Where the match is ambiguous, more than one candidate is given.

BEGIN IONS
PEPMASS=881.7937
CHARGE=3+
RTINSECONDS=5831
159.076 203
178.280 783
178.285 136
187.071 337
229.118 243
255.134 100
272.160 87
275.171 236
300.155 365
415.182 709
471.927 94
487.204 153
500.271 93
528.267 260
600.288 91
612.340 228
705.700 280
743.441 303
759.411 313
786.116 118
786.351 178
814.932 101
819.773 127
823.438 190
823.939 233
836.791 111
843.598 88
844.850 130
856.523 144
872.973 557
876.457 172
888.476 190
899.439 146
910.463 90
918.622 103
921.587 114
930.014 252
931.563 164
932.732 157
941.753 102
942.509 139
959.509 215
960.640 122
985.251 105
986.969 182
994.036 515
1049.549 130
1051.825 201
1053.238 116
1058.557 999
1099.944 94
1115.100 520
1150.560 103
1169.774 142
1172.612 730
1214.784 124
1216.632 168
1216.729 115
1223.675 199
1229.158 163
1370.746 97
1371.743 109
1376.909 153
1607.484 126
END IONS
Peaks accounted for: 275.171 y3, 743.441 y8, 856.523 y9, 1223.675 y12, 612.340 y12^2+, 1370.746 y13, 759.411 y14^2+, 823.438 y15^2+, 872.973 y16^2+, 994.036 y18^2+, 1058.557 y19^2+, 1115.100 y20^2+, 1172.612 y21^2+, 1229.158 y22^2+, 819.773 y22^3+, 187.071 b2, 300.155 b3, 415.182 b4, 528.267 b5, 786.351 b7, 899.439 b8, 814.932 y15-NH3^2+, 1049.549 y19-H2O^2+, 159.076 a2, 272.160 a3, 500.271 a5, 229.118 internal-ID, 487.204 internal-DIEE, 823.939 y15^2+ isotope, 1371.743 y13 isotope
Call: DAIDIEEIVQFFHTEIGGQLIGAK
Match confidence: confident, 99%
Mass error: +0.0 ppm; Share of listed intensity explained: 62%; Backbone bonds with an ion: 14 of 23; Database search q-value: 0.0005; Protein: ATP-dependent helicase/nuclease subunit A (addA, P23478); Position in protein: 1101-1124

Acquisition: The sample was obtained from Bacillus subtilis subsp. subtilis str. 168. Experimental condition: strain: 168; material: cells, soluble proteome; treatment: in-cell crosslinking with DSSO; extract: crosslinked peptides enriched by cation exchange and size exclusion chromatography. The protein sample was treated with trypsin for digestion. The spectra were recorded on Orbitrap Fusion Lumos.